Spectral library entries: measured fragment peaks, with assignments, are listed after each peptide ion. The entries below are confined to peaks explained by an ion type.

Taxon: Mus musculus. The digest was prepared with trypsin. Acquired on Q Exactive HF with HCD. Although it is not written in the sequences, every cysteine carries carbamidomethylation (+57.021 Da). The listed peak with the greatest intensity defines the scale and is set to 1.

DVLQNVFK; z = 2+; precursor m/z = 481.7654
[120.0806, 0.318] <imm. F>, [129.1019, 0.259] <y1-H2O+>, [130.0858, 0.144] <y1-NH3+>, [147.1118, 0.181] <y1+>, [187.1069, 1.000] <a2+>, [215.1016, 0.130] <b2+>, [242.1487, 0.143] <LQ internal>, [243.1066, 0.081] <QN internal>, [294.1810, 0.130] <y2+>, [342.1740, 0.069] <QNV internal>
[356.1924, 0.139] <LQN internal>, [393.2460, 0.056] <y3+>, [455.2552, 0.066] <VLQN internal>, [507.2881, 0.105] <y4+>, [618.3242, 0.084] <y5-NH3+>, [635.3469, 0.092] <y5+>, [748.4369, 0.189] <y6+>
Match probability: 0.99

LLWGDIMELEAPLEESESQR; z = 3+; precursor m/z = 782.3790
[159.0912, 0.332] <imm. W>, [173.0919, 0.048] <EA-CO internal>, [175.1178, 0.216] <y1+>, [183.1484, 0.527] <PL-CO internal>, [199.1797, 0.328] <a2+>, [201.0876, 0.073] <EA internal>, [211.1434, 0.260] <PL internal>, [215.1380, 0.127] <EL-CO internal>, [227.1743, 0.144] <b2+>, [243.1318, 0.219] <EL internal>
[261.0898, 0.108] <ME internal>, [340.1852, 0.196] <PLE internal>, [359.1332, 0.131] <WGD internal>, [374.1734, 0.080] <IME internal>, [390.2080, 0.229] <y3+>, [519.2491, 0.117] <y4+>, [537.7537, 0.229] <y9++>, [585.3018, 0.094] <b5+>, [606.2816, 0.349] <y5+>, [698.3785, 0.119] <b6+>
[735.3216, 0.413] <y6+>, [846.3604, 0.121] <y7-H2O+>, [864.3661, 0.643] <y7+>, [958.4634, 0.214] <b8+>, [977.4494, 0.337] <y8+>, [1074.5012, 1.000] <y9+>, [1145.5343, 0.210] <y10+>, [1274.5854, 0.080] <y11+>
Match probability: 0.99

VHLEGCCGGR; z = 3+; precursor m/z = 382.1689
[133.0427, 0.444] <imm. C(cam)>, [158.0917, 0.346] <y1-NH3+>, [175.1182, 0.623] <y1+>, [215.1131, 0.093] <y2-NH3+>, [218.0589, 0.078] <GC internal>, [232.1399, 0.208] <y2+>, [237.1337, 0.752] <b2+>, [251.1488, 0.136] <HL internal>, [272.1338, 0.094] <y3-NH3+>, [289.1607, 1.000] <y3+>
[350.2173, 0.367] <b3+>, [432.1646, 0.137] <y4-NH3+>, [449.1908, 0.667] <y4+>, [479.2596, 0.125] <b4+>
Match probability: 0.99

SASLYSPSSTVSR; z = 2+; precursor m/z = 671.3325
[131.0810, 0.271] <a2+>, [136.0749, 0.437] <imm. Y>, [159.0760, 0.499] <b2+>, [173.1276, 0.151] <SL-CO internal>, [175.1183, 0.516] <y1+>, [201.1229, 0.086] <SL internal>, [228.0965, 0.616] <b3-H2O+>, [246.1067, 0.498] <b3+>, [251.1016, 0.101] <YS internal>, [341.1798, 0.313] <b4-H2O+>
[733.3825, 0.915] <y7+>, [820.4114, 1.000] <y8+>, [983.4749, 0.878] <y9+>
Match probability: 0.99